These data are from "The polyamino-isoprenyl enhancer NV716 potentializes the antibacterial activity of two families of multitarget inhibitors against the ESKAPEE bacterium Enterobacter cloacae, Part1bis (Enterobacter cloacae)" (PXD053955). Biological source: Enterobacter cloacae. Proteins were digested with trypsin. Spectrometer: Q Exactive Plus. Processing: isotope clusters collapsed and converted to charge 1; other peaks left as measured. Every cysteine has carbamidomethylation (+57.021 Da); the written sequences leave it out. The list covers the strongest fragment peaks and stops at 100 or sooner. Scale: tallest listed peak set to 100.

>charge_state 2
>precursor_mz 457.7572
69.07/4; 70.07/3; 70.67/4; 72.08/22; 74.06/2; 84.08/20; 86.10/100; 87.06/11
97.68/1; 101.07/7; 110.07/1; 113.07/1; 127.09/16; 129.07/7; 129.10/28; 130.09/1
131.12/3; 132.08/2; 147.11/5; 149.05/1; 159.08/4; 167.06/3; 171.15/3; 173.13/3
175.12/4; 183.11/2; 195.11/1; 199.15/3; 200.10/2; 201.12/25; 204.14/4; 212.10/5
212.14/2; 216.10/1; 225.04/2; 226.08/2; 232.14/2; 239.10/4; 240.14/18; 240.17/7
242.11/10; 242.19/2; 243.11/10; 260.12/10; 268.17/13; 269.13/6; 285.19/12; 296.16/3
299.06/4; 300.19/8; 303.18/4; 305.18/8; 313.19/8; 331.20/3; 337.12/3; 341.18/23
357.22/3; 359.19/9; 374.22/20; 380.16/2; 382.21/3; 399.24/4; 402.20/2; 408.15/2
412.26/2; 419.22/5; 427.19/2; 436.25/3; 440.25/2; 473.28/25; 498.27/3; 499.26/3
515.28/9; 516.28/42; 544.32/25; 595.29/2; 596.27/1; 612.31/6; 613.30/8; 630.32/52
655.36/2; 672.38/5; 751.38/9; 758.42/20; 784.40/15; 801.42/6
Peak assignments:
- y1 +K, 147.11
- y2 +G, 204.14
- y3 +T, 305.18
- y4 +N, 419.22
- y5 +P, 516.28
- y6 +N, 630.32
- y7 +K[+43.0058], 801.42
- b2 +IK[+43.0058], 285.19
- b3 +N, 399.24
- y1-18, 129.10
- y1-17, 130.09
- y4-17, 402.20
- y5-18, 498.27
- y5-17, 499.26
- y6-18, 612.31
- y6-17, 613.30
- y7-17, 784.40
- b2-17, 268.17
- b3-17, 382.21
- b4-17(2+), 240.14
- b7-17, 751.38
- internal-TG, 159.08
- internal-NP, 212.10
- internal-NT, 216.10
- internal-NPNT, 427.19
- P immonium, 70.07
- T immonium, 74.06
- K-17 immonium, 84.08
- L/I immonium, 86.10
- N immonium, 87.06
Assignment: IK[+43.0058]NPNTGK, probability 90%
Mods: carbamylation on K2
Elemental formula: C38H67N13O13
Explained intensity: 52%
Backbone bonds with an ion: 7 of 7
Neutral mass: 913.500 Da